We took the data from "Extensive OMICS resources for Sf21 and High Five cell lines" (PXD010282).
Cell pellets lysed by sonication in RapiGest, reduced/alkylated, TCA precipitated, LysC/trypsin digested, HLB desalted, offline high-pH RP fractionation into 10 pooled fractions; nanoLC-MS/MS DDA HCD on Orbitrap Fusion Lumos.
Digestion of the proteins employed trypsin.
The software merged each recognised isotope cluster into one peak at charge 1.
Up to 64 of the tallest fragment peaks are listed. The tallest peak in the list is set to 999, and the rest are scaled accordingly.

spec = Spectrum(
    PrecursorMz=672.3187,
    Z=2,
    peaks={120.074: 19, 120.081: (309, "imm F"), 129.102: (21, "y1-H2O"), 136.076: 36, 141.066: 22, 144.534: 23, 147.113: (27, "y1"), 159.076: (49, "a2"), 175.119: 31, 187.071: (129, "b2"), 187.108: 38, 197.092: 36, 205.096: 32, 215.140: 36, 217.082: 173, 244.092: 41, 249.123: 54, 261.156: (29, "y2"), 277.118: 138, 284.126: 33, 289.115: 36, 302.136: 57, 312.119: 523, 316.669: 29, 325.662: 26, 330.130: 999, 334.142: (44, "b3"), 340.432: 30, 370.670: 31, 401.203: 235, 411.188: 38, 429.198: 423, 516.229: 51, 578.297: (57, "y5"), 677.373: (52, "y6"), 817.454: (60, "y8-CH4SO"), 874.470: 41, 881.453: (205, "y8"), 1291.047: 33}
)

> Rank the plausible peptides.
GEFEGFVAM(ox)VNK
Reliability: high, 99%

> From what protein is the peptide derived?
Dipeptidyl peptidase 3 (LOC118282455, A0A9R0E2C0, Spodoptera frugiperda), residues 372 to 383; the same sequence is also encoded elsewhere (other genes: 2).

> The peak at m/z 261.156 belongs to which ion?
You are looking at y2 at m/z 261.156, which corresponds to the last 2 residues (NK), charge 1+.

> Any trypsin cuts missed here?
Zero missed sites.

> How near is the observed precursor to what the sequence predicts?
The computed m/z is 672.3186; the error is therefore +0.1 ppm.